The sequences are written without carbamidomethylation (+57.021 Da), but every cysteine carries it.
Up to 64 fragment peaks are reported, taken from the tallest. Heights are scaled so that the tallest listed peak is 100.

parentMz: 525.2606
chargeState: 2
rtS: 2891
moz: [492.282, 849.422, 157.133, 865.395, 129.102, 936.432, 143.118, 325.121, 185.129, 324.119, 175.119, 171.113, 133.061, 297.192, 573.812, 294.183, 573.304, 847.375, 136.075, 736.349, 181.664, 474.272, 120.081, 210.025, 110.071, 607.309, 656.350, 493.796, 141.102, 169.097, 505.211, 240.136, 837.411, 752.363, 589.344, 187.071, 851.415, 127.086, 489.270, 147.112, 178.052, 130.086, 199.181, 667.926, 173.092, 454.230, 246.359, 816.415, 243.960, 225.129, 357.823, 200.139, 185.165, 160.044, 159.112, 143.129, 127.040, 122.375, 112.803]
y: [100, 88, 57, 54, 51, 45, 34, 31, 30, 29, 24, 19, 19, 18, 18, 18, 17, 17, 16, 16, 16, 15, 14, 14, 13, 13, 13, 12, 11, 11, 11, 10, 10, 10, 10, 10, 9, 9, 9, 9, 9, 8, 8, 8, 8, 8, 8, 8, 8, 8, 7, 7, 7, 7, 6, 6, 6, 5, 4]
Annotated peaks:
147.112: y1 +K
294.183: y2 +F
492.282: y4 +PT
607.309: y5 +D
736.349: y6 +E
865.395: y7 +E
936.432: y8 +A
185.129: b2 +LA
129.102: y1-H2O
130.086: y1-NH3
474.272: y4-H2O
157.133: a2
120.081: F immonium
Peptide call: LAEEDPTFK
P(correct): 99%
Runners-up: none in contention
Modifications: none
Molecular formula: C47H72N10O17
Precursor error: -1.0 ppm
Explained intensity: 40%
Cleavages seen: 7 of 8
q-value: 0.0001
Taxon: Mycobacterium tuberculosis
Precursor neutral mass: 1048.507 Da

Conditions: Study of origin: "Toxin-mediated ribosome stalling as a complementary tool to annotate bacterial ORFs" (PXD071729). The sample is from Mycobacterium tuberculosis H37Rv. Proteins were proteolysed with trypsin. MS/MS acquired on Orbitrap Eclipse.